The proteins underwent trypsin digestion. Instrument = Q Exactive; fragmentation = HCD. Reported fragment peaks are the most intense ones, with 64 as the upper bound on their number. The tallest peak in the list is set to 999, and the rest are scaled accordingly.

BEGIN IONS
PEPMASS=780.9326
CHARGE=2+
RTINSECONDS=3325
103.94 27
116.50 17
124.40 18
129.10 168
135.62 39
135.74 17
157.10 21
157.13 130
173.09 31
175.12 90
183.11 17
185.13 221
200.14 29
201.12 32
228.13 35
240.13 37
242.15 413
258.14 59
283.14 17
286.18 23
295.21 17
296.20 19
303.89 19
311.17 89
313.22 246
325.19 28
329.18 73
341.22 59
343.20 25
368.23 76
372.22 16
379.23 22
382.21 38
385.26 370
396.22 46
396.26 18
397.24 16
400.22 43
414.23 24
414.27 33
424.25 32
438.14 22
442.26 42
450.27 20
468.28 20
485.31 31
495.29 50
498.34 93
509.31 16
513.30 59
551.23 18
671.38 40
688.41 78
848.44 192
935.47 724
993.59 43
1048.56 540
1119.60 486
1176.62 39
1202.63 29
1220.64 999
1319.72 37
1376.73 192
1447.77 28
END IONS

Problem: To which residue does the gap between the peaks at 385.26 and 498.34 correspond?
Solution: Between the peaks lies a gap of 113.08, matching leucine or isoleucine (L/I), for which the residue mass is 113.08.

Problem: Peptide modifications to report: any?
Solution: Yes, the peptide carries carbamidomethylation on C9 and oxidation to kynurenine on W10.

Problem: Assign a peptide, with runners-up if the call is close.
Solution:
- LAGVTALSC(cam)W(kyn)LPLR (very likely, 90%)

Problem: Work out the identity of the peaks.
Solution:
  129.10 internal-GV-CO
  157.10 internal-GV
  157.13 a2+
  173.09 internal-TA
  175.12 y1+
  183.11 internal-VT-H2O
  185.13 b2+
  201.12 internal-VT
  228.13 internal-AGV
  240.13 internal-GVT-H2O
  242.15 b3+
  258.14 internal-GVT
  286.18 internal-TAL
  313.22 a4+
  329.18 internal-AGVT
  341.22 b4+
  368.23 y3-NH3+
  385.26 y3+
  414.27 a5+
  424.25 b5-H2O+
  438.14 internal-SC(cam)W(kyn)
  442.26 b5+
  485.31 a6+
  495.29 b6-H2O+
  498.34 y4+
  513.30 b6+
  551.23 internal-LSC(cam)W(kyn)
  671.38 y5-NH3+
  688.41 y5+
  848.44 y6+
  935.47 y7+
  1048.56 y8+
  1119.60 y9+
  1202.63 y10-H2O+
  1220.64 y10+
  1319.72 y11+
  1376.73 y12+
  1447.77 y13+